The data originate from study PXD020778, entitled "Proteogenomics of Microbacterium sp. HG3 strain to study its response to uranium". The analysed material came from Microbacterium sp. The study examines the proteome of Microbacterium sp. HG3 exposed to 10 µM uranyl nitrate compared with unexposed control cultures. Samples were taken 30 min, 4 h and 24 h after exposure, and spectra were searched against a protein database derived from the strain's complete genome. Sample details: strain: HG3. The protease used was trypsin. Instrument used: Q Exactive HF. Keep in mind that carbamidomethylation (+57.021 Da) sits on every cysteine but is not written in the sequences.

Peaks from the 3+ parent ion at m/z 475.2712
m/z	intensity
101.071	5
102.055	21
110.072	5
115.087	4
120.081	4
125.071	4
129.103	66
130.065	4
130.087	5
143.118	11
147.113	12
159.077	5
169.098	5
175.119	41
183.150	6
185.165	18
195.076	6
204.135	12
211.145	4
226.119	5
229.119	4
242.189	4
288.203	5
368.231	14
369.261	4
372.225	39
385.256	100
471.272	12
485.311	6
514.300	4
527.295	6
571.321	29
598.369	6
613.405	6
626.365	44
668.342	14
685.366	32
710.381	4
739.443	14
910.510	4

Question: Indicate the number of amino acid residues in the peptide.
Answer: It contains 12 residues.

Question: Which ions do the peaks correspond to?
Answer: {"imm(Q)": 101.071, "imm(E)": 102.055, "y1": 175.119, "internal PI-CO": 183.150, "a2": 185.165, "internal PI": 211.145, "y2": 288.203, "y3-NH3": 368.231, "b3": 369.261, "y3": 385.256, "y4": 514.300, "internal LRQE": 527.295, "y5": 571.321, "a5": 598.369, "b5": 626.365, "y6-NH3": 668.342, "y6": 685.366, "b6": 739.443, "b8": 910.510}

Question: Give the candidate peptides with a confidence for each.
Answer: VLRQELNGEPIR, probability 0.99

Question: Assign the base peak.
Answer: The ion at m/z 385.256 is y3, corresponding to the last 3 residues (PIR), charge 1+.

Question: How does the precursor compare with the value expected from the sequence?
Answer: m/z (calc) = 475.2720; error = -1.8 ppm.

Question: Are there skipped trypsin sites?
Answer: 1 in total, after R3.